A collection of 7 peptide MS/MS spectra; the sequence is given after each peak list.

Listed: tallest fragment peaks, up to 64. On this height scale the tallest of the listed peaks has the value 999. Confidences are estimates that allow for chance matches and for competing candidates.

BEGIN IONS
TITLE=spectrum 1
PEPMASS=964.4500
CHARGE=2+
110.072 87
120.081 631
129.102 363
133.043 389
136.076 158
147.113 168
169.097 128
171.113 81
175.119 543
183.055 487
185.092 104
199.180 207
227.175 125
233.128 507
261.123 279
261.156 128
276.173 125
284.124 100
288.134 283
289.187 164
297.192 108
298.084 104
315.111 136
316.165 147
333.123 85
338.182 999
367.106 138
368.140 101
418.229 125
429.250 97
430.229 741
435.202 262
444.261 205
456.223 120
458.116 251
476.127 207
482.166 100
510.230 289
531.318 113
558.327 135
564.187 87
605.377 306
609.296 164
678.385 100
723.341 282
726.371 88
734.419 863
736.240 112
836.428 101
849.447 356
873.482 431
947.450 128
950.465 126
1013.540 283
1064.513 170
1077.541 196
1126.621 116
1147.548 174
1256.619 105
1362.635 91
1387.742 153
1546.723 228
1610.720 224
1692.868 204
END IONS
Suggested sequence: IGFPSSQM(ox)NNLNVGDYR (prob. 99%)
Chemical formula: C82H126N24O28S | Mass error: -2.1 ppm | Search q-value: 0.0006
Peaks accounted for: 120.081 imm(F) | 136.076 imm(Y) | 171.113 b2 | 175.119 y1 | 338.182 y2 | 435.202 y3-18 | 456.223 internal NNLN | 510.230 y4 | 609.296 y5 | 723.341 y6 | 836.428 y7 | 950.465 y8 | 1064.513 y9 | 1147.548 y10-64 | 1362.635 y12-64 | 1546.723 y14-64 | 1610.720 y14

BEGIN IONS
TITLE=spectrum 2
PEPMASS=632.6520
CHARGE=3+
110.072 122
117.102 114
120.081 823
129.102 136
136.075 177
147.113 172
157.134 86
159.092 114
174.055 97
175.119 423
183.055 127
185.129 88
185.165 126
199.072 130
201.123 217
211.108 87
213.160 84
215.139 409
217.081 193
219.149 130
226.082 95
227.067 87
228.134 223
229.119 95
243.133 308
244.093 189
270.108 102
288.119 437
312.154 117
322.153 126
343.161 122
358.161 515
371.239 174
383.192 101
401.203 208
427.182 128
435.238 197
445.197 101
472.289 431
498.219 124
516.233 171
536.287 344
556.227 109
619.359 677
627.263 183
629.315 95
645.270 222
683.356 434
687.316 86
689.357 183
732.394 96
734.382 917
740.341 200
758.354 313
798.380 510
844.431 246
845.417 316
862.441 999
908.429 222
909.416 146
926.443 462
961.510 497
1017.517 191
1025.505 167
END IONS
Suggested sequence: LEDLSEAIVQDFTLM(ox)R (prob. 99%)
Chemical formula: C82H134N20O29S | Mass error: -0.2 ppm | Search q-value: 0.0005
Peaks accounted for: 120.081 imm(F) | 175.119 y1 | 215.139 a2 | 243.133 b2 | 270.108 internal SEA-18 | 288.119 internal SEA | 322.153 y2 | 343.161 internal VQD | 358.161 b3 | 371.239 y3-64 | 401.203 internal LSEA | 435.238 y3 | 472.289 y4-64 | 536.287 y4 | 619.359 y5-64 | 683.356 y5 | 687.316 b6 | 734.382 y6-64 | 740.341 b7-18 | 758.354 b7 | 798.380 y6 | 862.441 y7-64 | 908.429 y7-18 | 909.416 y7-17 | 926.443 y7 | 961.510 y8-64 | 1025.505 y8

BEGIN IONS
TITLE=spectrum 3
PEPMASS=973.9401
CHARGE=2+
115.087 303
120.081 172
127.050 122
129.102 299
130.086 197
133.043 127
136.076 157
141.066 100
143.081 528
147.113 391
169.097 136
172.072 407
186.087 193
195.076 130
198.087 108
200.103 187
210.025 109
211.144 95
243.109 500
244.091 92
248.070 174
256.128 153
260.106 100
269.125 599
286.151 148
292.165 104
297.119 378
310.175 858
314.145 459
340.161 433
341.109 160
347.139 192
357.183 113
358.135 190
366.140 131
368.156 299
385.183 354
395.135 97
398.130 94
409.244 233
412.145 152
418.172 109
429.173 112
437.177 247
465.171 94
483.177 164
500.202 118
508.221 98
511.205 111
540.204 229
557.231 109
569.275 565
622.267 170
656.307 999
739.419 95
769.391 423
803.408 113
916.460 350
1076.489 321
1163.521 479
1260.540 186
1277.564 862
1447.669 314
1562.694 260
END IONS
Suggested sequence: AAGNADGINSC(cam)FLSC(cam)VYK (prob. 99%)
Chemical formula: C82H127N23O28S2 | Mass error: -0.3 ppm | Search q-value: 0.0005
Peaks accounted for: 115.087 a2 | 120.081 imm(F) | 129.102 y1-18 | 130.086 y1-17 | 133.043 imm(C(cam)) | 136.076 imm(Y) | 143.081 b2 | 147.113 y1 | 172.072 internal GN | 186.087 internal NA | 200.103 b3 | 243.109 internal AGN | 244.091 internal ADG | 248.070 internal SC(cam) | 260.106 internal C(cam)V | 286.151 a4 | 292.165 y2-18 | 297.119 b4-17 | 310.175 y2 | 314.145 b4 | 347.139 internal SC(cam)V | 358.135 internal GNAD | 368.156 b5-17 | 385.183 b5 | 395.135 internal SC(cam)F | 409.244 y3 | 508.221 internal SC(cam)FL | 540.204 b7-17 | 557.231 b7 | 569.275 y4 | 656.307 y5 | 769.391 y6 | 916.460 y7 | 1076.489 y8 | 1163.521 y9 | 1260.540 y10-17 | 1277.564 y10 | 1447.669 y12 | 1562.694 y13

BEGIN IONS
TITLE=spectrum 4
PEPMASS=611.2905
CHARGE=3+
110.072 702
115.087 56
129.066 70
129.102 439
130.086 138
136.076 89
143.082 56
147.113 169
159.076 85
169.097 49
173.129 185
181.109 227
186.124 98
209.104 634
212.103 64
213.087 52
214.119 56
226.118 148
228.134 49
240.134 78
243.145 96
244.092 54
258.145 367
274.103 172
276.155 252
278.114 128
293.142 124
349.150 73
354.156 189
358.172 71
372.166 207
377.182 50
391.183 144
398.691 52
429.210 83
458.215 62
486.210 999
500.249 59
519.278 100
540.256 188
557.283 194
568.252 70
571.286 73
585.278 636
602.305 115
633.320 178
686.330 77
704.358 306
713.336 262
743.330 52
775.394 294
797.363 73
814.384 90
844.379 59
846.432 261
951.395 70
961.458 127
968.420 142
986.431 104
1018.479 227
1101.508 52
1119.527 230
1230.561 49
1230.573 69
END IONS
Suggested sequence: HAYNVQTGDAAANKDEK (prob. 99%)
Chemical formula: C76H118N24O29 | Mass error: +0.0 ppm | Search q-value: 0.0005
Peaks accounted for: 110.072 imm(H) | 115.087 internal AA-28 | 129.102 y1-18 | 130.086 y1-17 | 136.076 imm(Y) | 143.082 internal AA | 147.113 y1 | 159.076 internal TG | 181.109 a2 | 186.124 internal NV-28 | 209.104 b2 | 214.119 internal NV | 228.134 internal VQ | 243.145 internal NK | 244.092 internal GDA | 258.145 y2-18 | 274.103 internal TGD | 276.155 y2 | 278.114 internal YN | 293.142 b5^2+ | 349.150 internal AYN | 354.156 b3-18 | 358.172 internal NKD | 372.166 b3 | 377.182 internal YNV | 391.183 y3 | 398.691 b7-18^2+ | 429.210 internal ANKD | 458.215 a4 | 486.210 b4 | 519.278 y4 | 557.283 a5 | 568.252 b5-17 | 585.278 b5 | 633.320 y5 | 704.358 y6 | 713.336 b6 | 775.394 y7 | 797.363 b7-17 | 814.384 b7 | 846.432 y8 | 961.458 y9 | 968.420 b9-18 | 986.431 b9 | 1018.479 y10 | 1101.508 y11-18 | 1119.527 y11 | 1230.561 y12-17

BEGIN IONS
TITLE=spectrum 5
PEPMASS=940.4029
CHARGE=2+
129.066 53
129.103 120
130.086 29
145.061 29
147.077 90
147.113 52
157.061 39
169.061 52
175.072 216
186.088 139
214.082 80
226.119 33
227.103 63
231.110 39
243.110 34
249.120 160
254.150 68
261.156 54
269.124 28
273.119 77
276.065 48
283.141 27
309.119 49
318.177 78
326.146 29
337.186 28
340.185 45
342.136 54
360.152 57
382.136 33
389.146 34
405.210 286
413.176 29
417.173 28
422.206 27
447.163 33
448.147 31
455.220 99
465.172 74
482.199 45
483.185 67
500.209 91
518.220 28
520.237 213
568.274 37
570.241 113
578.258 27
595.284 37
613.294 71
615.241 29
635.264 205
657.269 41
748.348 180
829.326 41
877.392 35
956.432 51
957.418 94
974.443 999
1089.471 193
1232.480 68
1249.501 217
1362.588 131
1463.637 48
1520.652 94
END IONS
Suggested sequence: SSGQGTLC(cam)DPELDDSGNK (prob. 99%)
Chemical formula: C73H118N22O34S | Mass error: +0.6 ppm | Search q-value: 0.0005 | Organism: Spodoptera frugiperda
Peaks accounted for: 129.103 y1-18 | 130.086 y1-17 | 145.061 internal SG | 147.077 a2 | 147.113 y1 | 157.061 b2-18 | 175.072 b2 | 186.088 internal GQ | 214.082 b3-18 | 227.103 internal PE | 243.110 internal GQG | 261.156 y2 | 273.119 internal SGQ | 276.065 internal C(cam)D | 318.177 y3 | 340.185 internal PEL | 360.152 b4 | 389.146 internal LC(cam)D | 405.210 y4 | 417.173 b5 | 500.209 b6-18 | 518.220 b6 | 520.237 y5 | 570.241 internal PELDD | 613.294 b7-18 | 635.264 y6 | 657.269 internal PELDDS | 748.348 y7 | 877.392 y8 | 956.432 y9-18 | 957.418 y9-17 | 974.443 y9 | 1089.471 y10 | 1232.480 y11-17 | 1249.501 y11 | 1362.588 y12 | 1463.637 y13 | 1520.652 y14

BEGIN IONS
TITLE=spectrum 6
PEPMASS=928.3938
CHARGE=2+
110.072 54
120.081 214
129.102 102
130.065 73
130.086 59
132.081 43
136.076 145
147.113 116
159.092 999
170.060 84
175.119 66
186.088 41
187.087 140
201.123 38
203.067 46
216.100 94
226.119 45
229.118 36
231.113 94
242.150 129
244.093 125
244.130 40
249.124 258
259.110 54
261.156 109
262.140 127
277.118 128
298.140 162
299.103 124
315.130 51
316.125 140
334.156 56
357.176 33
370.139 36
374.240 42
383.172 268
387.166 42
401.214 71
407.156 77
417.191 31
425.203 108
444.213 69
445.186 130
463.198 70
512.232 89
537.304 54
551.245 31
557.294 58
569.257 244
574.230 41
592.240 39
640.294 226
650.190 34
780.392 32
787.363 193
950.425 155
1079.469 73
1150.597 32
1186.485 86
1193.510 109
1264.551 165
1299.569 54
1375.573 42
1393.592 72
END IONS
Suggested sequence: EFWEANEYFAGSYDK (prob. 99%)
Chemical formula: C87H110N18O28 | Mass error: -0.3 ppm | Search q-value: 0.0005
Peaks accounted for: 120.081 imm(F) | 129.102 y1-18 | 130.086 y1-17 | 136.076 imm(Y) | 147.113 y1 | 159.092 imm(W) | 186.088 internal AN | 216.100 internal AGS | 244.093 internal NE | 244.130 y2-18 | 249.124 a2 | 259.110 b2-18 | 262.140 y2 | 277.118 b2 | 315.130 internal EAN | 334.156 internal FW | 387.166 internal WEA | 407.156 internal NEY | 425.203 y3 | 445.186 b3-18 | 463.198 b3 | 512.232 y4 | 551.245 y5-18 | 569.257 y5 | 574.230 b4-18 | 592.240 b4 | 640.294 y6 | 787.363 y7 | 950.425 y8 | 1079.469 y9 | 1193.510 y10 | 1264.551 y11 | 1375.573 y12-18 | 1393.592 y12

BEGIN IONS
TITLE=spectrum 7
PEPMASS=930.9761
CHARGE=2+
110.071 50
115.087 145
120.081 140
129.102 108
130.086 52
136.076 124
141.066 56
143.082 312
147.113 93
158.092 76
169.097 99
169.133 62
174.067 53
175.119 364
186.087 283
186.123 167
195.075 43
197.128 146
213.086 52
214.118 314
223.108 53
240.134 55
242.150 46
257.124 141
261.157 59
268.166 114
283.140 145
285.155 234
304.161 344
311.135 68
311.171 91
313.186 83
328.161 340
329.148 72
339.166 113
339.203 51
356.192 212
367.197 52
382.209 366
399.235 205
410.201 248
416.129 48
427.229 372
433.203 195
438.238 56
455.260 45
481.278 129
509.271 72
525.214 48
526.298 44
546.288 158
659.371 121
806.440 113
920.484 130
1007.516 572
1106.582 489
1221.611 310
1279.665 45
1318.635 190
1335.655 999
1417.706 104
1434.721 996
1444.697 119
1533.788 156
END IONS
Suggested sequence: AAANVVNDVSNFLLEER (prob. 99%)
Chemical formula: C80H129N23O28 | Mass error: -0.1 ppm | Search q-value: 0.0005
Peaks accounted for: 115.087 a2 | 120.081 imm(F) | 143.082 b2 | 158.092 y1-17 | 175.119 y1 | 186.087 internal AN | 186.123 a3 | 214.118 b3 | 257.124 internal AAN | 285.155 internal ANV | 304.161 y2 | 311.135 b4-17 | 313.186 internal NVV | 328.161 b4 | 329.148 internal VND | 356.192 internal AANV | 399.235 a5 | 410.201 b5-17 | 427.229 b5 | 433.203 y3 | 509.271 b6-17 | 526.298 b6 | 546.288 y4 | 659.371 y5 | 806.440 y6 | 920.484 y7 | 1007.516 y8 | 1106.582 y9 | 1221.611 y10 | 1318.635 y11-17 | 1335.655 y11 | 1417.706 y12-17 | 1434.721 y12 | 1533.788 y13

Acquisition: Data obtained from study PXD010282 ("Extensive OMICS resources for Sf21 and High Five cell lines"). The study's record names Spodoptera frugiperda and Trichoplusia ni. Digestion: trypsin. Fragments with a clear isotope pattern were recalculated as singly charged ions.